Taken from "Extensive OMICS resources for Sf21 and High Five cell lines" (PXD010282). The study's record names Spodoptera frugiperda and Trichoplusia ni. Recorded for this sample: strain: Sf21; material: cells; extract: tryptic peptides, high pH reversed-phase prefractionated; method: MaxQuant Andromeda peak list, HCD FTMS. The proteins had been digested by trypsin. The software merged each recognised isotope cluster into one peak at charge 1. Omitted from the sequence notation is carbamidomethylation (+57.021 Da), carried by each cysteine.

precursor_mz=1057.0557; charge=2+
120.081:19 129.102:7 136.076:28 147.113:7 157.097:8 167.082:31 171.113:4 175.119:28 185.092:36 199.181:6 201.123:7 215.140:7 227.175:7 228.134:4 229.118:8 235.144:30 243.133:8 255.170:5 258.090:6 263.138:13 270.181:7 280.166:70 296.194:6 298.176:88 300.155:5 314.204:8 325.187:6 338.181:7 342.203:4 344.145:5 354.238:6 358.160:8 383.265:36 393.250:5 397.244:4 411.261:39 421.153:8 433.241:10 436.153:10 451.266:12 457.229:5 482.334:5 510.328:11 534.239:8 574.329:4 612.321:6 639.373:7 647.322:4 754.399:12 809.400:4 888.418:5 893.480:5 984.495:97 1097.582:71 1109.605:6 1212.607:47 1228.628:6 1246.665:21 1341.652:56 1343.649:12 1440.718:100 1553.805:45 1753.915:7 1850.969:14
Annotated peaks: 175.119 = y1 +R | 338.181 = y2 +Y | 451.266 = y3 +L | 984.495 = y7 | 1097.582 = y8 +L | 1212.607 = y9 +D | 1341.652 = y10 +E | 1440.718 = y11 +V | 1553.805 = y12 +I | 1753.915 = y14 +SL | 1850.969 = y15 +P | 263.138 = b2 +YV | 235.144 = a2 | 157.097 = int(PS-CO) | 167.082 = int(PS-H2O) | 185.092 = int(PS) | 199.181 = int(LI-CO) | 201.123 = int(SL) | 227.175 = int(LI) | 229.118 = int(VE) | 258.090 = int(PC) | 280.166 = int(PSL-H2O) | 296.194 = int(SLI-H2O) | 298.176 = int(PSL) | 314.204 = int(SLI) | 342.203 = int(IVE) | 344.145 = int(VED) | 358.160 = int(EDL) | 397.244 = int(VPSL) | 411.261 = int(PSLI) | 421.153 = int(PCY) | 457.229 = int(IVED) | 510.328 = int(PSLIV) | 534.239 = int(LPCY) | 639.373 = int(PSLIVE) | 647.322 = int(PCYIL) | 136.076 = immonium Y
Candidates: {"YVPSLIVEDLPCYILYR": "99%"}
Modifications: only the fixed ones; Chemical formula: C100H153N21O27S; Precursor mass error: +0.1 ppm; Share of listed intensity explained: 80%